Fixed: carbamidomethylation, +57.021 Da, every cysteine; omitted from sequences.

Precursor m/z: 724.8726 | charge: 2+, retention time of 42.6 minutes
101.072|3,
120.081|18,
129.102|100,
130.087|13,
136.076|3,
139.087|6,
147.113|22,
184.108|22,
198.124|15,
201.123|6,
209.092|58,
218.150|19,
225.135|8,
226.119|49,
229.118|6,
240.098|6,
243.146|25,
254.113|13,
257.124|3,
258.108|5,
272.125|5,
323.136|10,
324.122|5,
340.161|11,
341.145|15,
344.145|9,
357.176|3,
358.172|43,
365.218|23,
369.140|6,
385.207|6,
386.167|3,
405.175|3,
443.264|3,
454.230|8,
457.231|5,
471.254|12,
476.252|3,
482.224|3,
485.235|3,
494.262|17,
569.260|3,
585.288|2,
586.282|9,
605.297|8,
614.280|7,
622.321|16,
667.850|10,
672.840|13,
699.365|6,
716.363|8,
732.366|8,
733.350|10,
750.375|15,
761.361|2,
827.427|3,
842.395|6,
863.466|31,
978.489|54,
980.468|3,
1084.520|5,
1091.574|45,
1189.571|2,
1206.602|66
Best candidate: NKDIDLQQEFAK [99%]
PTMs: none; Chemical formula: C63H101N17O22; Precursor error: -0.0 ppm; Matched intensity: 80%; Bonds covered: 11 of 11; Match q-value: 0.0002; From protein: Pyridoxal phosphate-dependent transferase (CD630_25020, Q182I8); Location: 313-324; Taxon: Clostridioides difficile
Annotated peaks: 129.102: y1-H2O; 1206.602: y10; 978.489: y8; 226.119: b2-NH3; 1091.574: y9; 358.172: b3; 863.466: y7; 243.146: b2; 365.218: y3; 147.113: y1; 218.150: y2; 120.081: imm. F; 494.262: y4; 622.321: y5; 750.375: y6; 341.145: b3-NH3; 130.087: y1-NH3; 471.254: b4; 340.161: b3-H2O; 733.350: y6-NH3; 667.850: y11^2+; 344.145: internal-DID; 586.282: b5; 454.230: b4-NH3; 605.297: y5-NH3; 225.135: b2-H2O; 716.363: precursor-NH3^2+; 732.366: y6-H2O; 201.123: y2-NH3; 229.118: internal-DI; 240.098: internal-QE-H2O; 699.365: b6; 457.231: internal-DIDL; 258.108: internal-QE; 1084.520: b9; 443.264: a4; 101.072: imm. Q; 357.176: internal-DLQ; 476.252: y4-H2O; 405.175: internal-QEF; 386.167: internal-QQE; 569.260: b5-NH3; 257.124: internal-QQ; 827.427: b7; 485.235: internal-DLQQ; 1189.571: y10-NH3

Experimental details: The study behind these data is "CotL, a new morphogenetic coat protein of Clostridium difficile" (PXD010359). Species sampled: Clostridioides difficile 630. Experimental condition: strain: 630; material: spores; extract: total spore proteins, urea 8 M. The peptides result from digestion with trypsin. Peptides were fragmented with HCD and the spectra were recorded on Q Exactive HF.